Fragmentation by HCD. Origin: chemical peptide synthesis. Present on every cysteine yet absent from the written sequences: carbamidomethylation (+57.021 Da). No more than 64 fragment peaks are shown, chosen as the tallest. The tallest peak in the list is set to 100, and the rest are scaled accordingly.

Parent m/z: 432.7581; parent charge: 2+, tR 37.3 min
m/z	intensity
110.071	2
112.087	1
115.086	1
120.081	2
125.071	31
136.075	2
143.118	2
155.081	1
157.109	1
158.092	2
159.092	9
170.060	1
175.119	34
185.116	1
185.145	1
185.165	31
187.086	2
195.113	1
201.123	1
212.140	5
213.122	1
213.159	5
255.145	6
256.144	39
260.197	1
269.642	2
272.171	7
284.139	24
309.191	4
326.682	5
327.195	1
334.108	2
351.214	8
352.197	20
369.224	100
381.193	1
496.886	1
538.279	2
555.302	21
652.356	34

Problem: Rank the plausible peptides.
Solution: LVPWPPR
ID confidence: near certain, 99%

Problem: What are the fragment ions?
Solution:
immonium R-NH3	112.087
y1-H2O	157.109
y1-NH3	158.092
immonium W	159.092
y1	175.119
a2	185.165
int(PP)	195.113
b2	213.159
y2-NH3	255.145
int(PW-CO)	256.144
y4-NH3^2	269.642
y2	272.171
int(PW)	284.139
y5^2	326.682
y3-H2O	351.214
y3-NH3	352.197
y3	369.224
int(PWP)	381.193
y4-NH3	538.279
y4	555.302
y5	652.356